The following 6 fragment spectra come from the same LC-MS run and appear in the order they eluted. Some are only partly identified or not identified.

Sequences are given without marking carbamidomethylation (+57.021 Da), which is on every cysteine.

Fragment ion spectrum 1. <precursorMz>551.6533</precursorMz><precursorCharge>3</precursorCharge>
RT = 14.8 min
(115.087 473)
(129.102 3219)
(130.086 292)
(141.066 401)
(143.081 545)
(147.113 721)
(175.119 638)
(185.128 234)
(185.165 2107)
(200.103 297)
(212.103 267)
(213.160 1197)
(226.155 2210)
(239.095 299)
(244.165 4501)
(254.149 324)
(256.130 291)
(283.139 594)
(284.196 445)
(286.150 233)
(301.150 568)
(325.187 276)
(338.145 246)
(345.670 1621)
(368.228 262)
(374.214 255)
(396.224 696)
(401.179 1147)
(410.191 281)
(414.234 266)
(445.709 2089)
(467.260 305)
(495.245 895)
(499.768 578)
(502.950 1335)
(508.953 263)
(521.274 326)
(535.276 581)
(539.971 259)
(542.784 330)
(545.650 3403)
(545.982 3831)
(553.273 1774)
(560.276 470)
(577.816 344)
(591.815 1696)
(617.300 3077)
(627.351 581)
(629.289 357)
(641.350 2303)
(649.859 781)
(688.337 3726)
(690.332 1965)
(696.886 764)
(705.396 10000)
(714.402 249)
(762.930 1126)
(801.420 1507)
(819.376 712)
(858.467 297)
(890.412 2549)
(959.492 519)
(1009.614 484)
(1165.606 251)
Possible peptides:
- REDVERGQVIVKPK - 0.99
Mods: none
Chemical formula: C71H125N23O22
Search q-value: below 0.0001
Measured neutral mass: 1651.938 Da
Stretches of unproven order: R1-E2, V4-E5, R6-V9
Peak labels: y1-H2O = 129.102; y1-NH3 = 130.086; y1 = 147.113; y2-H2O = 226.155; y2 = 244.165; y5-NH3++ = 284.196; b2 = 286.150; b3 = 401.179; b9++ = 535.276; parent-H2O+++ = 545.650; parent-NH3+++ = 545.982; b10++ = 591.815; b5 = 629.289; b11++ = 641.350; b12-NH3++ = 696.886; b12++ = 705.396; b10-NH3 = 1165.606
Probable co-eluting peptide: LVAEHGYTGR [z=2] - y1 = 175.119; b2 = 213.160; y5 = 553.273; y6 = 690.332; y7 = 819.376; y8 = 890.412

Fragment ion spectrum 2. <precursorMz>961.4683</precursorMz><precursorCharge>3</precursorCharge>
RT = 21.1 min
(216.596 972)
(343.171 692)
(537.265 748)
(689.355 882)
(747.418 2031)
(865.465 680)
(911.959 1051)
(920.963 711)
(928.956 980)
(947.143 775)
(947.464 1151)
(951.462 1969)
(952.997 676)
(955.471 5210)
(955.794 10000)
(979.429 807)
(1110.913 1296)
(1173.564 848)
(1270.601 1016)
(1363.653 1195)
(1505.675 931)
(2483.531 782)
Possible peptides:
- RGELPARPAPSASSPSPASSPSEESSTSR - 0.60
- anything else - 0.40
Measured neutral mass: 2881.383 Da
Peak labels: b3 = 343.171; y5 = 537.265; b14++ = 689.355; b18++ = 865.465; parent-H2O+++ = 955.471; parent-NH3+++ = 955.794; y9 = 979.429; b24++ = 1173.564; y26++ = 1270.601; y28++ = 1363.653; y15 = 1505.675

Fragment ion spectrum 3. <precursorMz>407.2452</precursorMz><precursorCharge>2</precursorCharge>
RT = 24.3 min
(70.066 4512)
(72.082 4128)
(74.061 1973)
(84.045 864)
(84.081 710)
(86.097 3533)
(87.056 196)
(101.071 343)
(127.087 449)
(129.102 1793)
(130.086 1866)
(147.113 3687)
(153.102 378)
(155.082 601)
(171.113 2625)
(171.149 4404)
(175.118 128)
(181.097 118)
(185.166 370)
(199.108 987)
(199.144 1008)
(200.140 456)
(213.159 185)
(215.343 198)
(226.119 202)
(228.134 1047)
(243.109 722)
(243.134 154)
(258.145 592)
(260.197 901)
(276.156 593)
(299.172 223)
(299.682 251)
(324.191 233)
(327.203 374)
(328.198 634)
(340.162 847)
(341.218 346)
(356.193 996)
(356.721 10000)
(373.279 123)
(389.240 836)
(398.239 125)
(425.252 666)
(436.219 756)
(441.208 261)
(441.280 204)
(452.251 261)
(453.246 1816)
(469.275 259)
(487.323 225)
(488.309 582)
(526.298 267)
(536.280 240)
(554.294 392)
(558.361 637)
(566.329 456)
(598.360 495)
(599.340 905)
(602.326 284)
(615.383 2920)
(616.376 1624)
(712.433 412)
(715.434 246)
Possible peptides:
- TPGANIIK - 0.99
Mods: none
Chemical formula: C36H64N10O11
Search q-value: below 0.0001
Measured neutral mass: 812.476 Da
Stretches of unproven order: none
Peak labels: P immonium = 70.066; a1 = 74.061; K-NH3 immonium = 84.081; L/I immonium = 86.097; N immonium = 87.056; int(PG-CO) = 127.087; y1-H2O = 129.102; y1-NH3 = 130.086; y1 = 147.113; int(PG) = 155.082; a2 = 171.113; b2-H2O = 181.097; b2 = 199.108; int(PGA) = 226.119; a3 = 228.134; int(GAN) = 243.109; y2 = 260.197; int(ANI) = 299.172; y6-NH3++ = 299.682; int(PGAN) = 340.162; int(NII) = 341.218; int(GANI) = 356.193; y7++ = 356.721; y3 = 373.279; parent-H2O++ = 398.239; b5 = 441.208; int(PGANI) = 453.246; y4 = 487.323; a6 = 526.298; b6-H2O = 536.280; b6 = 554.294; y5 = 558.361; int(PGANII) = 566.329; y6-NH3 = 598.360; y6 = 615.383; y7 = 712.433
Probable co-eluting peptide: VVQVLEK [z=2] - b2 = 199.144; y2 = 276.156; b3 = 327.203; y3 = 389.240; y4 = 488.309; y6 = 715.434

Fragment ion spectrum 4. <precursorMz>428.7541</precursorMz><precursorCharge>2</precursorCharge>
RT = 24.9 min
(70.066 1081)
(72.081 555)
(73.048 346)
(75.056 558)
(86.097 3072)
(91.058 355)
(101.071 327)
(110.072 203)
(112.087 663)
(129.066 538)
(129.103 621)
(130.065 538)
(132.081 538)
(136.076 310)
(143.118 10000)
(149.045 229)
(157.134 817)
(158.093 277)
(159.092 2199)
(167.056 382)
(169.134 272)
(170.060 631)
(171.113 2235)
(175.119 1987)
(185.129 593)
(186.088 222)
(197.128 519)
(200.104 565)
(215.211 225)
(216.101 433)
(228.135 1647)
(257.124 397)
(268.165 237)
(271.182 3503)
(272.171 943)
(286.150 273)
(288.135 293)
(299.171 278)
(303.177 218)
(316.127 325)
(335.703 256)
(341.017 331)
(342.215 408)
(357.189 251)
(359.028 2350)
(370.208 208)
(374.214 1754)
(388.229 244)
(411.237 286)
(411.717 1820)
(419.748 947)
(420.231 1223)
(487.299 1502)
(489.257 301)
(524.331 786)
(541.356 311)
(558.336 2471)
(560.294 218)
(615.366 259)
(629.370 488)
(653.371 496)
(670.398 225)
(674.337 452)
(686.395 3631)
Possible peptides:
- GIGAAIAQR - 0.99
Mods: none
Chemical formula: C36H65N13O11
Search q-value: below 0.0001
Measured neutral mass: 855.494 Da
Stretches of unproven order: G1-I2
Peak labels: L/I immonium = 86.097; Q immonium = 101.071; R-NH3 immonium = 112.087; int(GA) = 129.066; a2 = 143.118; int(AI-CO) = 157.134; y1-NH3 = 158.093; b2 = 171.113; y1 = 175.119; int(AI) = 185.129; int(AQ) = 200.104; b3 = 228.135; y2-NH3 = 286.150; b4 = 299.171; y2 = 303.177; a5 = 342.215; y3-NH3 = 357.189; b5 = 370.208; y3 = 374.214; parent-H2O++ = 419.748; y4 = 487.299; y5 = 558.336; y6 = 629.370; y7 = 686.395

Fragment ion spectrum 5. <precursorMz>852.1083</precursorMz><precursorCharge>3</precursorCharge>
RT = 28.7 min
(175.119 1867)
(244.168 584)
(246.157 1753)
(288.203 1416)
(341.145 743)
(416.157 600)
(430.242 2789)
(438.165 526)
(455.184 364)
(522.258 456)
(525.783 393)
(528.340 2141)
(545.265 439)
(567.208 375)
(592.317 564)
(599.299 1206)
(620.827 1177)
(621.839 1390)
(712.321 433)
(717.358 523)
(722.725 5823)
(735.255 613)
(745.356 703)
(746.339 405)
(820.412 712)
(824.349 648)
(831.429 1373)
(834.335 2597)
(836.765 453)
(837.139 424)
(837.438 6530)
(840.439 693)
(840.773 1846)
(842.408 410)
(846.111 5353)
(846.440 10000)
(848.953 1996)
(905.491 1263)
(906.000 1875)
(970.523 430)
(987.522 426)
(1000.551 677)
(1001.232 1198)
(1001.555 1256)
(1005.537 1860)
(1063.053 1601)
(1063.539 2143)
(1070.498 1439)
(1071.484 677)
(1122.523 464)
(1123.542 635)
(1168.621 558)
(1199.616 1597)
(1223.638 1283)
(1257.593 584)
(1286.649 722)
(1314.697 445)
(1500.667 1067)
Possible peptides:
- TTADRAEIGAGATVGPYSHLRPGTR - 0.90
Mods: none
Chemical formula: C108H176N36O36
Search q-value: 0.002
Measured neutral mass: 2553.303 Da
Stretches of unproven order: T1-R5, A6-E7, G9-G11, A12-V14, P16-R21, P22-T24
Peak labels: y1 = 175.119; y4 = 430.242; b11++ = 522.258; b5 = 545.265; y10++ = 592.317; b13-H2O++ = 599.299; y11++ = 620.827; a7 = 717.358; b7 = 745.356; y17-NH3++ = 840.439; parent-H2O+++ = 846.111; parent-NH3+++ = 846.440; y17++ = 848.953; y18++ = 905.491; y18++ isotope = 906.000; y20++ = 1005.537; b21++ = 1063.053; y11-NH3 = 1223.638

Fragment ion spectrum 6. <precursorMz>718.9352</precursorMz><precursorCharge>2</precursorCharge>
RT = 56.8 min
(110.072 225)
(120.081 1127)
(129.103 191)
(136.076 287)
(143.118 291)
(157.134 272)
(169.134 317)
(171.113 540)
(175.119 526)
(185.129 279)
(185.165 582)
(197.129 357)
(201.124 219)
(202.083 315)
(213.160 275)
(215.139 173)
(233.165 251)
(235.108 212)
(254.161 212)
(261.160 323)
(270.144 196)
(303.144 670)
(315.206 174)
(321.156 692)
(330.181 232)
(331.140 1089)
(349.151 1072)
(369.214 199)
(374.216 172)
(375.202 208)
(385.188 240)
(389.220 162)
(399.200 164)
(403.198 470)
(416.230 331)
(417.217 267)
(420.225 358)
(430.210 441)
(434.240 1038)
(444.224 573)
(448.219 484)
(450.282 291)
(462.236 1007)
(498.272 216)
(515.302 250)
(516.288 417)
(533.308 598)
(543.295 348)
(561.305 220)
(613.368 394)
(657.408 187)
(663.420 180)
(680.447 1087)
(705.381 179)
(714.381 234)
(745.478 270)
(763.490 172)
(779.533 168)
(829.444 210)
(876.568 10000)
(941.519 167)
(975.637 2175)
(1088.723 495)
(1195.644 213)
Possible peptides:
- GGSFIVPVPRPVVL - 0.90
Mods: none
Chemical formula: C69H113N17O16
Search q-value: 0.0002
Measured neutral mass: 1435.856 Da
Stretches of unproven order: G1-S3, P7-V8, P9-L14
Peak labels: F immonium = 120.081; int(VP-CO) = 169.134; int(VP) = 197.129; b3 = 202.083; y2-H2O = 213.160; int(FI-CO) = 233.165; int(SF) = 235.108; int(PR) = 254.161; int(FI) = 261.160; a4 = 321.156; b4-H2O = 331.140; b4 = 349.151; a5 = 434.240; b5-H2O = 444.224; int(PVPR) = 450.282; b5 = 462.236; a6 = 533.308; b6-H2O = 543.295; b6 = 561.305; y6-NH3 = 663.420; y6 = 680.447; y8 = 876.568; y9 = 975.637; y10 = 1088.723

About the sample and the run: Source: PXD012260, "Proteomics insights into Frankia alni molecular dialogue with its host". Sample source (organism): Frankia alni ACN14a. Recorded for this sample: strain: ACN14a. The proteins were cleaved with trypsin. The mass spectrometer was Q Exactive.